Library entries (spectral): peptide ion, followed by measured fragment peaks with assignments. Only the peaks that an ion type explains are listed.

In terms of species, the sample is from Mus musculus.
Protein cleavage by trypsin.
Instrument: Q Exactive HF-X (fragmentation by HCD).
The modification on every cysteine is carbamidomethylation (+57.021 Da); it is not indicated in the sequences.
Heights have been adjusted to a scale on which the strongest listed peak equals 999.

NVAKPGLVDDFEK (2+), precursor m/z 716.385
"102.056","45"(imm E) "120.081","60"(imm F)
"129.103","702"(y(1)-H2O) "130.087","77"(y(1)-NH3)
"147.113","221"(y(1)) "186.124","362"(a(2))
"200.140","523"(internal-AK) "214.119","560"(b(2))
"258.146","67"(y(2)-H2O) "268.130","45"(b(3)-NH3)
"276.156","86"(y(2)) "285.156","343"(b(3))
"423.224","72"(y(3)) "510.258","54"(y(9)++)
"538.254","101"(y(4)) "574.308","75"(y(10)++)
"597.286","78"(internal-PGLVDD) "609.821","89"(y(11)++)
"707.867","103"(parent-NH3++) "752.359","44"(y(6))
"922.458","57"(y(8)) "1001.492","68"(y(9)-H2O)
"1019.505","999"(y(9)) "1129.609","51"(y(10)-H2O)
"1147.606","102"(y(10)) "1218.636","170"(y(11))
Est. probability: 90%

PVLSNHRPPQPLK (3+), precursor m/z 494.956
"110.072","62"(imm H) "129.103","262"(y(1)-H2O)
"130.086","169"(y(1)-NH3) "147.113","273"(y(1))
"169.134","952"(a(2)) "183.149","85"(internal-PL-CO)
"197.129","418"(b(2)) "201.124","29"(internal-LS)
"211.144","64"(internal-PL) "260.197","66"(y(2))
"310.213","48"(b(3)) "323.172","28"(internal-PPQ)
"357.250","249"(y(3)) "402.729","45"(b(7)++)
"429.582","32"(y(11)+++) "486.790","65"(y(8)++)
"489.281","38"(parent-NH3+++) "543.813","84"(y(9)++)
"555.292","29"(b(10)-NH3++) "563.810","339"(b(10)++)
"578.815","35"(y(10)-NH3++) "587.328","314"(y(10)++)
"612.335","47"(b(11)++) "634.866","52"(y(11)-H2O++)
"643.870","999"(y(11)++) "668.878","75"(b(12)++)
"679.413","160"(y(6)) "684.401","30"(y(12)-H2O++)
"684.895","60"(y(12)-NH3++) "693.405","446"(y(12)++)
"804.453","31"(b(7)) "835.515","65"(y(7))
"972.581","35"(y(8)) "1173.654","29"(y(10))
Est. probability: 99%